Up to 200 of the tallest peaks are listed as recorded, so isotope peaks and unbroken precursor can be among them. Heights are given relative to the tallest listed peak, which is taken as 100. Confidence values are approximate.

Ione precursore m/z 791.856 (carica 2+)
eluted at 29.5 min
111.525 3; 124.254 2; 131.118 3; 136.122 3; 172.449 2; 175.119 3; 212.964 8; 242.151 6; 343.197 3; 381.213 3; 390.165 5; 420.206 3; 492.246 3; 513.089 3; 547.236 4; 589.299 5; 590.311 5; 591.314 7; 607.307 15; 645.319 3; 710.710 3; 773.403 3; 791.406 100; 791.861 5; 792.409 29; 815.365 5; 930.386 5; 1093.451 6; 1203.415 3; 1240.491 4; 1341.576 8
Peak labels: 175.119 = y1 +R | 420.206 = y3 +C(pam)A | 815.365 = y7 | 930.386 = y8 +D | 1093.451 = y9 +Y | 547.236 = y9^2+ | 1341.576 = y11 +TF | 242.151 = b2 +LQ | 343.197 = b3 +T | 791.861 = prec^2+
Matches: {"LQTFYDGNHSC(pam)AR": "99%"}
Formula: C67H99N21O22S
Protein's organism: Bos taurus
Neutral mass: 1581.697 Da

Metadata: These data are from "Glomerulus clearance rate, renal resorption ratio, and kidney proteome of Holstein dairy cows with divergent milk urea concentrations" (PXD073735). Species: Bos taurus. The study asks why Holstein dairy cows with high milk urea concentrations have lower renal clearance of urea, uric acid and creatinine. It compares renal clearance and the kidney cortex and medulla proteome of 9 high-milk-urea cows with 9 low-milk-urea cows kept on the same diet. Sample details: strain: German Holstein; material: kidney cortex and medulla; medium: total mixed ration, 15% crude protein. Protease: trypsin. The peptides were measured on Q Exactive HF.